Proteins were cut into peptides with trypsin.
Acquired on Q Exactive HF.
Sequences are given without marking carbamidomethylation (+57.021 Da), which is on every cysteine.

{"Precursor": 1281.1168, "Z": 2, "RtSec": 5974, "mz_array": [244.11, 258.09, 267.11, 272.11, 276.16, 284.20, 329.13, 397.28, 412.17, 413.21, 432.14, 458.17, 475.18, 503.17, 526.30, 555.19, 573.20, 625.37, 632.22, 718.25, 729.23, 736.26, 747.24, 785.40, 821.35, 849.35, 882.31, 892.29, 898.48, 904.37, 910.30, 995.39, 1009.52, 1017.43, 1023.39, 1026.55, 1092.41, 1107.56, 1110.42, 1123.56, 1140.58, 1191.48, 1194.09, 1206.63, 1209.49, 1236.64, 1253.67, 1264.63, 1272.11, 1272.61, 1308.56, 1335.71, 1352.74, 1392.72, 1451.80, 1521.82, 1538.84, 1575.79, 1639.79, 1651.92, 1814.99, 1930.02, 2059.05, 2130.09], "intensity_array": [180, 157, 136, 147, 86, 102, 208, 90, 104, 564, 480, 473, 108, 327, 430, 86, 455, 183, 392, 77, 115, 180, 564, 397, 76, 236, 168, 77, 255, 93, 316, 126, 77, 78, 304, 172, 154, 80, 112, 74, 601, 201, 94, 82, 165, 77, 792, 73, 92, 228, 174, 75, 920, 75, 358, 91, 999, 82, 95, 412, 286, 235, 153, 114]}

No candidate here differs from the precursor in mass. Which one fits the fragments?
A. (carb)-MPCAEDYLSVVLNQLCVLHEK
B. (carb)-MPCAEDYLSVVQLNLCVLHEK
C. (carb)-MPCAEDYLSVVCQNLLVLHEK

Best fit: A

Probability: 0.85
Annotated peaks: 244.11: a2 | 258.09: PC internal | 267.11: HE internal | 272.11: b2 | 276.16: y2 | 329.13: PCA internal | 413.21: y3 | 432.14: b3 | 458.17: PCAE internal | 475.18: a4 | 503.17: b4 | 526.30: y4 | 573.20: PCAED internal | 625.37: y5 | 632.22: b5 | 729.23: b6-18 | 736.26: PCAEDY internal | 747.24: b6 | 785.40: y6 | 882.31: a7 | 898.48: y7 | 910.30: b7 | 1009.52: y8-17 | 1023.39: b8 | 1026.55: y8 | 1092.41: b9-18 | 1110.42: b9 | 1123.56: y9-17 | 1140.58: y9 | 1191.48: b10-18 | 1194.09: y20^2 | 1209.49: b10 | 1236.64: y10-17 | 1253.67: y10 | 1272.11: p-18^2 | 1272.61: p-17^2 | 1308.56: b11 | 1335.71: y11-17 | 1352.74: y11 | 1451.80: y12 | 1521.82: y13-17 | 1538.84: y13 | 1651.92: y14 | 1814.99: y15 | 1930.02: y16 | 2059.05: y17 | 2130.09: y18